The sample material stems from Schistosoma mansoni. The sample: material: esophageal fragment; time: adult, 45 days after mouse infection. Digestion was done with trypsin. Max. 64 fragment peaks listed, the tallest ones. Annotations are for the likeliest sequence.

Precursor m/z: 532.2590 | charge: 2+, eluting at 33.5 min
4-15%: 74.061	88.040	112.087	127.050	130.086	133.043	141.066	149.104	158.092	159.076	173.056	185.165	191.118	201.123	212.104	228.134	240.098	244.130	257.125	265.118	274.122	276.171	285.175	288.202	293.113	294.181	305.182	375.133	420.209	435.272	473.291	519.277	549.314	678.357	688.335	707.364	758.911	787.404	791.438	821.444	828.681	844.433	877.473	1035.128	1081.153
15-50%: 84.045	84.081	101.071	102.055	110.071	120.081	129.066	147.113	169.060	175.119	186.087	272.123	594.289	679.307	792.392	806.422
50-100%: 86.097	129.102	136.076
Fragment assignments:
- K-17 immonium, 84.081
- L/I immonium, 86.097
- D immonium, 88.040
- y1-18, 129.102
- y1-17, 130.086
- C(cam) immonium, 133.043
- y1, 147.113
- b2, 173.056
- a3, 244.130
- b3, 272.123
- y3, 305.182
- int. C(cam)VD, 375.133
- y4, 420.209
- y5, 519.277
- y6, 679.307
- y7, 792.392
Assignment: GDVLC(cam)VDASK (prob. 99%)
Modifications: carbamidomethylation on C5
Formula: C43H74N12O17S
Calculated monoisotopic mass: 1062.5016 Da
Mass error: +1.8 ppm
Explained intensity: 41%
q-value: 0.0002
Taxon: Schistosoma mansoni
Measured neutral mass: 1062.503 Da
Order not fixed by the main ion series: G1-D2, A8-S9